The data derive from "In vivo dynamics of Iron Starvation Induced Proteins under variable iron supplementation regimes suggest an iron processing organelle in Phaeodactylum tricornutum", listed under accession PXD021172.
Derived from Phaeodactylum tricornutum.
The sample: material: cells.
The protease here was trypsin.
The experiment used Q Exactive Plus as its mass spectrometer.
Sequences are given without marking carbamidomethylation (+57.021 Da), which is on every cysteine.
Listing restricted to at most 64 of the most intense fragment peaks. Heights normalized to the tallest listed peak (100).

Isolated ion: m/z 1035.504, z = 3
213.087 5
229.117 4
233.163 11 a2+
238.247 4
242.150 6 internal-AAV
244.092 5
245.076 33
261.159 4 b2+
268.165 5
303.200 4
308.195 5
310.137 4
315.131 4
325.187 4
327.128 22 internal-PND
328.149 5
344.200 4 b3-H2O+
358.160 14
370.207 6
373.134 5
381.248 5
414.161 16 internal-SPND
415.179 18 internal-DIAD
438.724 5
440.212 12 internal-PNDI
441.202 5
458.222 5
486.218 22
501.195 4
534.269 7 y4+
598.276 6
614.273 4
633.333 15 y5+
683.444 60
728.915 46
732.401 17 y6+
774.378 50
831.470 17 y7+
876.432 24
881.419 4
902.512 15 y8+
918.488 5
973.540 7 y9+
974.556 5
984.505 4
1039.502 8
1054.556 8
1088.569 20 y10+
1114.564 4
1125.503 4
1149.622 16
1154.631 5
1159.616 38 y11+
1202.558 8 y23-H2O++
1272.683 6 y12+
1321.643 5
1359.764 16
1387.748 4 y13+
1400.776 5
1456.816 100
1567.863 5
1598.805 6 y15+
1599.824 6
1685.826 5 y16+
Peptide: FITASYGM[+15.9949]GVNYVSPNDIADAAVVVLMDR
Posterior probability: 90%
Lower-ranked matches: n/a
PTMs: oxidation on M8 | Bond coverage: 13 of 28 | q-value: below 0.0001 | Organism: Phaeodactylum tricornutum | Precursor neutral mass: 3103.490 Da | Residues the ladder does not order: F1-I2, T3-V13, P15-N16, L26-R29